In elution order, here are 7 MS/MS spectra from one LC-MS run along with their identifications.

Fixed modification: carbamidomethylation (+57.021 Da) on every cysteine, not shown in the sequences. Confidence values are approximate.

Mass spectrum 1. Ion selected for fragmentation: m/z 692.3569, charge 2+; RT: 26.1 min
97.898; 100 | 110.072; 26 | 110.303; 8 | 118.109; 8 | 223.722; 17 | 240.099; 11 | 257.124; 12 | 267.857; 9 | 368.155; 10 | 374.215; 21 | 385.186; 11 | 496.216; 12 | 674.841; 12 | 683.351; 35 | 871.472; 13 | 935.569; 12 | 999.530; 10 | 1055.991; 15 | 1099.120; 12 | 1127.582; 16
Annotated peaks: 374.215 y3 +QAR, 871.472 y7, 999.530 y8 +Q, 1127.582 y9 +Q, 257.124 b2 +QQ, 385.186 b3 +Q, 240.099 b2-NH3, 368.155 b3-NH3, 496.216 b4-NH3, 683.351 prec-H2O²⁺
Shortlist:
#1 QQQQQQQLQAR: very likely
Modified residues: none; Calculated mass: 1382.7015 Da; Mass error: -1.6 ppm; Backbone bonds with an ion: 4 of 10; Residues whose order the peaks leave open: Q5-L8, Q9-R11

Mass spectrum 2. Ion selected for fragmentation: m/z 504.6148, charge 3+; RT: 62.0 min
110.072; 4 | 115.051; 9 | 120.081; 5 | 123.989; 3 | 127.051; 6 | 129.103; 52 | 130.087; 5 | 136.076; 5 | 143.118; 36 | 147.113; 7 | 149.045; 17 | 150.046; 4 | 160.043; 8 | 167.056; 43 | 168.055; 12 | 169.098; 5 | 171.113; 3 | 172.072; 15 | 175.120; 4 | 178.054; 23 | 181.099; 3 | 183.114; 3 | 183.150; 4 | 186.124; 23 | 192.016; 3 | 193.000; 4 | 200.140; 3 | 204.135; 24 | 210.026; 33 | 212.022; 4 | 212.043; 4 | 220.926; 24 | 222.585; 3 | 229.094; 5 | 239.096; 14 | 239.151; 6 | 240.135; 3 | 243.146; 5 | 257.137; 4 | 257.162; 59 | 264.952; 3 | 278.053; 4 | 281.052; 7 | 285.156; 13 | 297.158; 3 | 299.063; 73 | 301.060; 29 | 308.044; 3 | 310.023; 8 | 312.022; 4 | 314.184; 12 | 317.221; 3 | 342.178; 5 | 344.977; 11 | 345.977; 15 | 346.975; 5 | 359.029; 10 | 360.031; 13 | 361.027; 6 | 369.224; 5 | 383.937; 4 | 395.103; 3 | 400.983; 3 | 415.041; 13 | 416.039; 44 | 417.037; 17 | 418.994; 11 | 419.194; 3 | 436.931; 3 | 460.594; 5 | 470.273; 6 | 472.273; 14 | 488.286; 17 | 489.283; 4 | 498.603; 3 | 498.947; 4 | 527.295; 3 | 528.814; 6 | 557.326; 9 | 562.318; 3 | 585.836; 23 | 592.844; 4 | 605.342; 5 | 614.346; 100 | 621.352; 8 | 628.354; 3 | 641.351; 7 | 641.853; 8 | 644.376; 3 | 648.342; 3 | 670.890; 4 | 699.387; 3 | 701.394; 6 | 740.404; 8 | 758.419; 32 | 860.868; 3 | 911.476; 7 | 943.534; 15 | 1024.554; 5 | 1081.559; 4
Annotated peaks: 147.113 y1 +K, 204.135 y2 +G, 317.221 y3 +I, 488.286 y6 +GGG, 644.376 y8 +GV, 701.394 y9 +G, 758.419 y10 +G, 943.534 y12 +GK, 472.273 y12²⁺, 528.814 y13²⁺ +I, 557.326 y14²⁺ +G, 585.836 y15²⁺ +G, 614.346 y16²⁺ +G, 670.890 y17²⁺ +I, 115.051 b2 +GG, 172.072 b3 +G, 285.156 b4 +I, 342.178 b5 +G, 1024.554 b14, 129.103 y1-H2O, 130.087 y1-NH3, 186.124 y2-H2O, 257.162 a4, 314.184 a5, 498.947 prec-NH3³⁺, 243.146 GKG internal
Shortlist:
#1 GGGIGGGIGKGGGVGGGIGK: near certain
Modified residues: none; Calculated mass: 1510.8216 Da; Mass error: +0.6 ppm; Backbone bonds with an ion: 14 of 19; Protein match: Transmembrane protein (KRATOS, Q9LW52); Taxon: Arabidopsis thaliana; Residues whose order the peaks leave open: G9-K10, G13-V14

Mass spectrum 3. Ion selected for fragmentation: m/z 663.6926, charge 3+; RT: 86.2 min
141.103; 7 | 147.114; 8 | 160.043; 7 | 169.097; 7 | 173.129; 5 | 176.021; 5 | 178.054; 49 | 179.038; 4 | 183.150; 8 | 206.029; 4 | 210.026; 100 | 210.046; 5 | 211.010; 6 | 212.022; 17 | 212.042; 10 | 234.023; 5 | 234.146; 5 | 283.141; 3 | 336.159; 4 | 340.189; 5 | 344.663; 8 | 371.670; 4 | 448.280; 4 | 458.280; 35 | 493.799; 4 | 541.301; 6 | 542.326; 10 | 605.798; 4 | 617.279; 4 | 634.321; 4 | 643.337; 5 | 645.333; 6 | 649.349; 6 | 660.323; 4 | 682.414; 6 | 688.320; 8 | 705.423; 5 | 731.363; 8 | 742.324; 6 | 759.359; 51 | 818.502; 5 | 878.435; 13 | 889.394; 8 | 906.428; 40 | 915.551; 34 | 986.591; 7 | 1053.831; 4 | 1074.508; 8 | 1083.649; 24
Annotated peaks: 147.114 y1 +K, 234.146 y2 +S, 448.280 y4 +TI, 705.423 y6 +EK, 818.502 y7 +I, 915.551 y8 +P, 458.280 y8²⁺, 986.591 y9 +A, 493.799 y9²⁺, 1083.649 y10 +P, 542.326 y10²⁺, 617.279 b5, 688.320 b6 +A, 344.663 b6²⁺, 759.359 b7 +A, 906.428 b8 +F, 1074.508 b10 +PA, 742.324 b7-NH3, 371.670 b7-NH3²⁺, 889.394 b8-NH3, 634.321 b12-NH3²⁺, 660.323 a6, 731.363 a7, 878.435 a8, 141.103 PA-CO internal, 169.097 PA internal, 340.189 PIE internal, 682.414 PIEKTI internal
Shortlist:
#1 CRVNSAAFPAPIEKTISK: near certain
Modified residues: only the fixed ones; Calculated mass: 1988.0513 Da; Mass error: +2.3 ppm; Backbone bonds with an ion: 11 of 17; Residues whose order the peaks leave open: C1-S5, E13-K14, T15-I16

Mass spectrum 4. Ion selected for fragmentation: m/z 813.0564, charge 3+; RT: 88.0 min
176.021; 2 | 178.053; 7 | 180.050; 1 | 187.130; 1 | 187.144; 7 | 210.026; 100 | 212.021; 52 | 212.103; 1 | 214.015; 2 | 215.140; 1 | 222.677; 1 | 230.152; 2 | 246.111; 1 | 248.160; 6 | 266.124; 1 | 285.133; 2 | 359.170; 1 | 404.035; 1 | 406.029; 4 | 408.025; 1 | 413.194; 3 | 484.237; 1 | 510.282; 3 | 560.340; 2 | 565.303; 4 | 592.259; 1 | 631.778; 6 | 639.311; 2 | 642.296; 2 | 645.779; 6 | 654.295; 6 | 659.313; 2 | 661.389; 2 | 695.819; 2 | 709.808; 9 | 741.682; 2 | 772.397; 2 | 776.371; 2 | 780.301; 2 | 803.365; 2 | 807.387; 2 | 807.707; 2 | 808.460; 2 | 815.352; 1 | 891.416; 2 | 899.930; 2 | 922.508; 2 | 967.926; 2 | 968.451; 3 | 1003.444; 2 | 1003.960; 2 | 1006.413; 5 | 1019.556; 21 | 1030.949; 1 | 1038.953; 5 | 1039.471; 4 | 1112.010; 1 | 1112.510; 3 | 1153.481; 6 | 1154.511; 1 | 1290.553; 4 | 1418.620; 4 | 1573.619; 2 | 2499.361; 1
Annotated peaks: 248.160 y2 +TK, 560.340 y6, 661.389 y7 +T, 808.460 y8 +F, 922.508 y9 +N, 1019.556 y10 +P, 510.282 y10²⁺, 899.930 y16²⁺, 968.451 y17²⁺ +H, 1112.010 y20²⁺ +DTA, 741.682 y20³⁺, 215.140 b2 +TL, 639.311 b6, 776.371 b7 +H, 1006.413 b9 +DD, 1153.481 b10 +F, 1290.553 b11 +H, 645.779 b11²⁺, 1418.620 b12 +Q, 709.808 b12²⁺, 815.352 b14²⁺ +PN, 967.926 b17²⁺ +FTG, 1003.444 b18²⁺ +A, 1038.953 b19²⁺ +A, 230.152 y2-H2O, 565.303 y11-H2O²⁺, 891.416 y16-NH3²⁺, 484.237 b5-H2O, 187.144 a2, 807.387 prec-NH3³⁺, 359.170 PNF internal, 413.194 FHQ internal, 1112.510 y20²⁺+i
Shortlist:
#1 TLDTAHHDDFHQPNFTGAAITK: near certain
Modified residues: none; Calculated mass: 2436.1458 Da; Mass error: +0.6 ppm; Backbone bonds with an ion: 16 of 21; Residues whose order the peaks leave open: T1-L2, D3-A5, T21-K22

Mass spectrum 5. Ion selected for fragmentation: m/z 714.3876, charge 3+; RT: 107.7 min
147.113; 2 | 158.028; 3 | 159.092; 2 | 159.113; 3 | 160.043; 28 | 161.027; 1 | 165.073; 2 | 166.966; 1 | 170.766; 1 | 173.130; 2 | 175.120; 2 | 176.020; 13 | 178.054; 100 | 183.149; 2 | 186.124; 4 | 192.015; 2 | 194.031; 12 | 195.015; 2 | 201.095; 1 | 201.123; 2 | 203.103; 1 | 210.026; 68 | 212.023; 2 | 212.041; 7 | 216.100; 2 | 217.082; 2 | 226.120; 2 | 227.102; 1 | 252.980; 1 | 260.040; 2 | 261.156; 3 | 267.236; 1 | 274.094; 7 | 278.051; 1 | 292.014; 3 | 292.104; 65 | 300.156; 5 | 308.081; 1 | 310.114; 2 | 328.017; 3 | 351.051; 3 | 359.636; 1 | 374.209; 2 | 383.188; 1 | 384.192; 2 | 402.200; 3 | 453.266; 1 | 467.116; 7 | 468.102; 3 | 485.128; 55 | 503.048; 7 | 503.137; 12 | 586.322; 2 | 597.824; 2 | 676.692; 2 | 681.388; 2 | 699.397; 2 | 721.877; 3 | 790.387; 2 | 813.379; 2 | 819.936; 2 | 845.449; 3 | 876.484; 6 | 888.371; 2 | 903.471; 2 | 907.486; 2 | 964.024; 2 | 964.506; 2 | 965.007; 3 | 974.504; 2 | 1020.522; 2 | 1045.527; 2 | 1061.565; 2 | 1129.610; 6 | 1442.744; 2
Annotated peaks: 147.113 y1 +K, 261.156 y2 +N, 876.484 y7, 1061.565 y9 +NA, 1442.744 y12 +PHF, 721.877 y12²⁺, 676.692 y17³⁺, 201.123 b2 +LS, 586.322 b5 +QEK, 597.824 b10²⁺, 819.936 b14²⁺, 681.388 b6-H2O, 173.130 a2
Shortlist:
#1 LSQEKIPHFNAPIYLENK: very likely
Modified residues: none; Calculated mass: 2140.1317 Da; Mass error: +4.3 ppm; Backbone bonds with an ion: 10 of 17; Residues whose order the peaks leave open: Q3-K5, P7-F9, P12-Y14, L15-E16

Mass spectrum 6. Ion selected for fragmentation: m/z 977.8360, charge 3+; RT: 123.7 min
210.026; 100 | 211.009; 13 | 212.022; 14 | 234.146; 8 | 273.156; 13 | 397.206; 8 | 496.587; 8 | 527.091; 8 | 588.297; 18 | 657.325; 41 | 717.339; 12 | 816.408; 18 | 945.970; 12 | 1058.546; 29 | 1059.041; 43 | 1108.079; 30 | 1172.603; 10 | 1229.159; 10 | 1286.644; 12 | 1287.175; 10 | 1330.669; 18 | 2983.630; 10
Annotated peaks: 234.146 y2 +SK, 397.206 y3 +Y, 657.325 y5 +PY, 1058.546 y18²⁺, 1108.079 y19²⁺ +V, 1172.603 y20²⁺ +E, 1229.159 y21²⁺ +L, 1286.644 y22²⁺ +D, 273.156 b3 +SGK, 588.297 b6 +SDL, 717.339 b7 +E, 816.408 b8 +V, 1059.041 y18²⁺+i
Shortlist:
#1 SGKSDLEVPIAIRPTSETVMYPYYSK: very likely
Modified residues: none; Calculated mass: 2930.4736 Da; Mass error: +4.3 ppm; Backbone bonds with an ion: 9 of 25; Residues whose order the peaks leave open: S1-K3, P9-Y21, P22-Y23, S25-K26

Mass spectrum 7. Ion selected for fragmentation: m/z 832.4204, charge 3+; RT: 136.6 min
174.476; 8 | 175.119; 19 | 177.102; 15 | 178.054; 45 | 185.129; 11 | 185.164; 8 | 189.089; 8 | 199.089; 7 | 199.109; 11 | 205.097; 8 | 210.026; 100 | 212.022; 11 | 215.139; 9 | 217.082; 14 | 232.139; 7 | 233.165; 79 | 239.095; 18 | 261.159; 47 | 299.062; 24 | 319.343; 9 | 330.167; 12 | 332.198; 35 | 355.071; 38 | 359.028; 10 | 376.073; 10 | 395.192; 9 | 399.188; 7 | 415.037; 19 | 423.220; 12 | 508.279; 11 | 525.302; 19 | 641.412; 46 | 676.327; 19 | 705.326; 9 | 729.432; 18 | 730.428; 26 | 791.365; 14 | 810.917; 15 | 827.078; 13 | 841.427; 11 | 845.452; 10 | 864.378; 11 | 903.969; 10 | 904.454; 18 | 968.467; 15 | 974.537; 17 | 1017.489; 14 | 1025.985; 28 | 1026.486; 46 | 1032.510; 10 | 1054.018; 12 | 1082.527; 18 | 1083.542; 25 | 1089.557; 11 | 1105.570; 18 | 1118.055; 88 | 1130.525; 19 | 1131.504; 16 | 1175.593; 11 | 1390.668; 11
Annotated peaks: 641.412 y5, 974.537 y8 +GFE, 1105.570 y9 +M, 810.917 y13²⁺, 903.969 y15²⁺ +AD, 968.467 y16²⁺ +E, 1025.985 y17²⁺ +D, 1082.527 y18²⁺ +L, 1118.055 y19²⁺ +A, 261.159 b2 +FL, 332.198 b3 +A, 1390.668 b12, 1017.489 y17-NH3²⁺, 233.165 a2, 1026.486 y17²⁺+i
Shortlist:
#1 FLALDEADRMLDMGFEPQIRK: very likely
Modified residues: none; Calculated mass: 2494.2349 Da; Mass error: +1.8 ppm; Backbone bonds with an ion: 9 of 20; Residues whose order the peaks leave open: F1-L2, A7-D8, R9-D12, G14-E16, P17-K21

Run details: Sample origin: Arabidopsis thaliana. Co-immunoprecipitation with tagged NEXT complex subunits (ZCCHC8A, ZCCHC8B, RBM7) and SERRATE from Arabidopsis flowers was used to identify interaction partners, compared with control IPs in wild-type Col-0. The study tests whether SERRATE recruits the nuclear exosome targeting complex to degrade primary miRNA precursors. The peptides come from proteins digested with trypsin. Acquired on Q Exactive.